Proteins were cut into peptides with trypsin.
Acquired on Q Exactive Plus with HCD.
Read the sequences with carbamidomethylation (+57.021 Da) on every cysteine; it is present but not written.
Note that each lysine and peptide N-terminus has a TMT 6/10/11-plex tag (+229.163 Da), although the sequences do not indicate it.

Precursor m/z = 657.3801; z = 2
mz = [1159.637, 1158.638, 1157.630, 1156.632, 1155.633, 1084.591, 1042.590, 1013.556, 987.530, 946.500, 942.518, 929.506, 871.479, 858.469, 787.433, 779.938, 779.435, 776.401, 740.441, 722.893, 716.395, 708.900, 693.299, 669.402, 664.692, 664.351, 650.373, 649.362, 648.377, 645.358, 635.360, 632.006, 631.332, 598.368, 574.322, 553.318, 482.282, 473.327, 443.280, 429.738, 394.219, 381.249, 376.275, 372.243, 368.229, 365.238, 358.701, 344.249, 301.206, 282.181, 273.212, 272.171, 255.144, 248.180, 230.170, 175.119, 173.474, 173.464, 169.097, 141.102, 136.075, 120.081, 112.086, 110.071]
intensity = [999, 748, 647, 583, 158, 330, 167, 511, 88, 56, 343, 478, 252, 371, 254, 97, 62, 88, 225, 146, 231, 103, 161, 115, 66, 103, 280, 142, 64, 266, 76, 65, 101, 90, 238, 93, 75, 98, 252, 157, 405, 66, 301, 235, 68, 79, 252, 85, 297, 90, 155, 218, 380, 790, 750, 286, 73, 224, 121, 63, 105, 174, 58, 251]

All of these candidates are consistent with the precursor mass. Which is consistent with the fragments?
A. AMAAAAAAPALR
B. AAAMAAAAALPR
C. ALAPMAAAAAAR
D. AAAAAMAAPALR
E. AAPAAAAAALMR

B, namely AAAMAAAAALPR.

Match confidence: very strong
Peak annotations:
112.086	imm R-NH3
175.119	y1
230.170	tag ion
255.144	y2-NH3
272.171	y2
273.212	a1
282.181	int. ALP
301.206	b1
344.249	a2
368.229	y3-NH3
372.243	b2
443.280	b3
574.322	b4
598.368	y6
645.358	b5
648.377	precursor-H2O++
669.402	y7
716.395	b6
740.441	y8
787.433	b7
858.469	b8
871.479	y9
929.506	b9
942.518	y10
1013.556	y11
1042.590	b10